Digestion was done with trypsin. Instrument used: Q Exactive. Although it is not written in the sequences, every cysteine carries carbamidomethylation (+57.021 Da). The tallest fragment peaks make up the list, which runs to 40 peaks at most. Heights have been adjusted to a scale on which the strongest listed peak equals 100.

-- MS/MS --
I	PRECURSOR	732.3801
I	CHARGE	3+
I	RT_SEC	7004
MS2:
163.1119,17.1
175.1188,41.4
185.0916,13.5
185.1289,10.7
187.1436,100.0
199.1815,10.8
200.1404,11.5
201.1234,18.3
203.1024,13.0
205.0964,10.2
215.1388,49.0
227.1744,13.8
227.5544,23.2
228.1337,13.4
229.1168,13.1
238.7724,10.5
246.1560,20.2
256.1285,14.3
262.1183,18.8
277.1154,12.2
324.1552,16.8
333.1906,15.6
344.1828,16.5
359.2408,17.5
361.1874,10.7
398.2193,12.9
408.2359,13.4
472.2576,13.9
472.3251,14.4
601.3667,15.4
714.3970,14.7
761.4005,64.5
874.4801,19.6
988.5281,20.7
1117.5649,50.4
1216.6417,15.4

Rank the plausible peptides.
TLEVGGPPEVVENLCELLAR
Match probability: 90%

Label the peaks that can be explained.
175.12 (y1) | 246.16 (y2) | 359.24 (y3) | 472.33 (y4) | 601.37 (y5) | 761.40 (y6) | 874.48 (y7) | 988.53 (y8) | 1117.56 (y9) | 1216.64 (y10) | 215.14 (b2) | 344.18 (b3) | 187.14 (a2) | 185.13 (int. LA) | 199.18 (int. LL-CO) | 200.14 (int. NL-CO) | 201.12 (int. EV-CO) | 227.17 (int. LL) | 228.13 (int. NL) | 229.12 (int. EV) | 324.16 (int. PPE)

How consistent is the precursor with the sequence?
Against the calculated m/z of 732.3841, the error is -5.4 ppm.